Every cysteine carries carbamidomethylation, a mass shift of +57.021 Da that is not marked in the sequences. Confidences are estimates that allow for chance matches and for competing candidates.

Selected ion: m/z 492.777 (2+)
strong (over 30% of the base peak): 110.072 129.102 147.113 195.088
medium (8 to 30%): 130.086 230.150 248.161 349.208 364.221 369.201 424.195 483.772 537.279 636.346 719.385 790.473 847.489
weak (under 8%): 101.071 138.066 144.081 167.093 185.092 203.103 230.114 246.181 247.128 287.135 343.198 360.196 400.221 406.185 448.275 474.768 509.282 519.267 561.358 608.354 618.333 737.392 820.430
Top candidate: HGTQLVTTK
Certainty: secure, 99%
Monoisotopic mass: 983.5400 Da; Matched intensity: 94%; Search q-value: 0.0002; Measured neutral mass: 983.539 Da
Labelled peaks:
immonium Q 101.071
immonium H 110.072
y1-H2O 129.102
y1-NH3 130.086
y1 147.113
a2 167.093
internal TT-H2O 185.092
b2 195.088
internal TT 203.103
internal TQ 230.114
y2-H2O 230.150
y2 248.161
internal GTQ 287.135
internal TQL 343.198
y3 349.208
b7-H2O 2+ 360.196
b7 2+ 369.201
internal GTQL 400.221
b4-H2O 406.185
b4 424.195
y4 448.275
p-H2O 2+ 483.772
a5 509.282
b5-H2O 519.267
b5 537.279
y5 561.358
a6 608.354
b6-H2O 618.333
b6 636.346
b7-H2O 719.385
b7 737.392
y7 790.473
b8-H2O 820.430
y8 847.489

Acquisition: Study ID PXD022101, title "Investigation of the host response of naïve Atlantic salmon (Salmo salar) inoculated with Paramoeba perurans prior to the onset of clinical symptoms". This sample is of Salmo salar origin. Naive Atlantic salmon were challenged with the amoeba Paramoeba perurans, the cause of amoebic gill disease, and gill and serum were sampled from unchallenged controls and at 2, 3, 4, 7, 9, 11 and 14 days post-inoculation (four fish per timepoint). Label-free proteomics compared each timepoint with naive controls to characterise the early host immune response. This deposit holds serum runs only. Sample conditions: material: blood serum. Proteolysis was carried out with trypsin. Run on Q Exactive, fragmented with HCD.